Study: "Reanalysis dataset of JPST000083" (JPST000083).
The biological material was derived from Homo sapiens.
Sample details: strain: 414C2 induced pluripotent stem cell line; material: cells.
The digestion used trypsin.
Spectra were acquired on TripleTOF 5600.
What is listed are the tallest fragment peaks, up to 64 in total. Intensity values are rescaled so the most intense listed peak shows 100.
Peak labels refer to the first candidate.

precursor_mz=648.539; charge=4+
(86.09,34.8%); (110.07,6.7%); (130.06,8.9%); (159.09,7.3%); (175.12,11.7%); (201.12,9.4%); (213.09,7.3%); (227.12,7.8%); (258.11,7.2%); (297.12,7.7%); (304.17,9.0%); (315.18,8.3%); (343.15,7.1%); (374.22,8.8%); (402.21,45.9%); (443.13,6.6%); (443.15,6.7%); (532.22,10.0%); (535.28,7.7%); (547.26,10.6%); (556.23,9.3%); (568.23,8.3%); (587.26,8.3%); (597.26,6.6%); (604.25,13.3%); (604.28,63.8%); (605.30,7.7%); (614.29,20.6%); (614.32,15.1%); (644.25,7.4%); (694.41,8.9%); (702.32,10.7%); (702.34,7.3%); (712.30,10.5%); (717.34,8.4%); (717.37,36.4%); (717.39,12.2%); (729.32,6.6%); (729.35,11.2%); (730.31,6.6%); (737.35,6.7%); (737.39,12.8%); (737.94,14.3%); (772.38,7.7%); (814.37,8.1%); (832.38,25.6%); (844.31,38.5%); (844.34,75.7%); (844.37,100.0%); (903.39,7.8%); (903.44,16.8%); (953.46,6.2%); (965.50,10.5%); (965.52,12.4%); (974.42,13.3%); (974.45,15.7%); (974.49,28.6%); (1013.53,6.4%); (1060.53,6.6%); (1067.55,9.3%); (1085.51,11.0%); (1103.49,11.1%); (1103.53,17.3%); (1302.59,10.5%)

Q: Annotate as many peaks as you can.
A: y(1) +R at 175.12 | y(2) +E at 304.17 | y(4) +NE at 547.26 | y(5) +G at 604.28 | y(6) +L at 717.34 | y(7) +D at 832.38 | y(9) +AA at 974.45 | y(10) +E at 1103.49 | y(12)^2 +NW at 702.32 | b(3) +RSA at 315.18 | b(4) +S at 402.21 | b(6) +PD at 614.29 | b(7) +D at 729.32 | b(8) +D at 844.34 | y(7)-H2O at 814.37 | y(10)-H2O at 1085.51 | b(2)-NH3 at 227.12 | b(6)-NH3 at 597.26 | a(4) at 374.22 | internal PD at 213.09 | internal PDDDL at 556.23 | imm(L/I) at 86.09 | imm(W) at 159.09

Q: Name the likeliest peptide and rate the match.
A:
  RSASPDDDLGSSNWEAADLGNEER (confident)